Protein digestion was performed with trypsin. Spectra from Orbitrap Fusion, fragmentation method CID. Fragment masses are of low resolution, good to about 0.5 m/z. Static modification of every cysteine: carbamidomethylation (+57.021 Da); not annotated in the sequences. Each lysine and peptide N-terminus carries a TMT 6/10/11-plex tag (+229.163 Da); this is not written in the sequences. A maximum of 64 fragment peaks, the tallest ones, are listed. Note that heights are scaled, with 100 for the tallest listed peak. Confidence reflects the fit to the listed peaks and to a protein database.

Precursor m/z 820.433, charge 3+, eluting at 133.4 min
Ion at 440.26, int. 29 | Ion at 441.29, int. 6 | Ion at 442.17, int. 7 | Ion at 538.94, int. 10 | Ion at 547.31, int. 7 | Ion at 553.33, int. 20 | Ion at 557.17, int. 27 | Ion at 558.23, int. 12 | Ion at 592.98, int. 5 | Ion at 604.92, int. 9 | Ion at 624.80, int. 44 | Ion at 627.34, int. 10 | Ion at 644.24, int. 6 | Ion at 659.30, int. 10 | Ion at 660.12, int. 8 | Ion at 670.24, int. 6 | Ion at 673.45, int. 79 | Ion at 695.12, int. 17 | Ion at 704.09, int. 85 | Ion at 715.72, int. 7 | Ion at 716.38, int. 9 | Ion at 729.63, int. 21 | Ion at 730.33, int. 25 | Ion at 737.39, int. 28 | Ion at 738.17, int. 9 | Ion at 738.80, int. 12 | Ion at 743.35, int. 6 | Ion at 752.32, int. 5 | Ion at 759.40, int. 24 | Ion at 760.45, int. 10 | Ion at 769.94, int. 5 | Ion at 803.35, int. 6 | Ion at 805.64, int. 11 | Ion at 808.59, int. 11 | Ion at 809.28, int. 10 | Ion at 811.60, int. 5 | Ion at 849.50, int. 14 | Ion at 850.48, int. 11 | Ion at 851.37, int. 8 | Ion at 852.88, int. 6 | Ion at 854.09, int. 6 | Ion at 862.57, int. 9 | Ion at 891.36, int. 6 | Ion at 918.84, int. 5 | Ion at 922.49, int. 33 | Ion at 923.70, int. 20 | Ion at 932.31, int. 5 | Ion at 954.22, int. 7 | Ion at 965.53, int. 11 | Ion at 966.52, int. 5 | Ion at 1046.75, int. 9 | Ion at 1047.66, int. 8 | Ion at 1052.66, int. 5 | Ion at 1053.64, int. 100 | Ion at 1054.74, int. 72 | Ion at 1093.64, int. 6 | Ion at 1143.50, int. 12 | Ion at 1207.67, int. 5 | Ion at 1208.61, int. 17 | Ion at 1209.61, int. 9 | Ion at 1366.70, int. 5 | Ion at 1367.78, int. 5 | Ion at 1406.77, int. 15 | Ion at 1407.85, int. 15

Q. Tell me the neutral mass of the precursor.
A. It is 2458.277 Da, since (m/z − 1.00728) × 3 gives that value.

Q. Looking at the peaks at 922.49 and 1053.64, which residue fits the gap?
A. Gap 131.15: methionine (M), residue mass 131.04.

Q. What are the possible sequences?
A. ILTSDYMPTDQDILALGAHR, near certain, 99%

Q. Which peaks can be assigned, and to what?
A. 440.26 is y4, 553.33 is y5 +L, 737.39 is y7 +LA, 850.48 is y8 +I, 965.53 is y9 +D, 1093.64 is y10 +Q, 547.31 is y10++, 1208.61 is y11 +D, 604.92 is y11++, 1406.77 is y13 +PT, 704.09 is y13++, 759.40 is b5, 922.49 is b6 +Y, 1053.64 is b7 +M, 1366.70 is b10 +PTD, 805.64 is b12++ +QD, 954.22 is b15++ +ILA, 1143.50 is b19++, 738.80 is b11-H2O++, 852.88 is b13-H2O++, 441.29 is y4 13C, 760.45 is b5 13C, 966.52 is y9 13C, 1054.74 is b7 13C, 1209.61 is y11 13C, 1367.78 is b10 13C, 1407.85 is y13 13C

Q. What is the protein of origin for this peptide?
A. VWFA domain-containing protein (PAPYR_1352, A0ABQ8UXQ8), residues 120 to 139.

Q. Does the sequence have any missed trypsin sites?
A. No site was missed.

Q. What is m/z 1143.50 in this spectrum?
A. The ion at m/z 1143.50 is b19++, corresponding to the first 19 residues (ILTSDYMPTDQDILALGAH), charge 2+.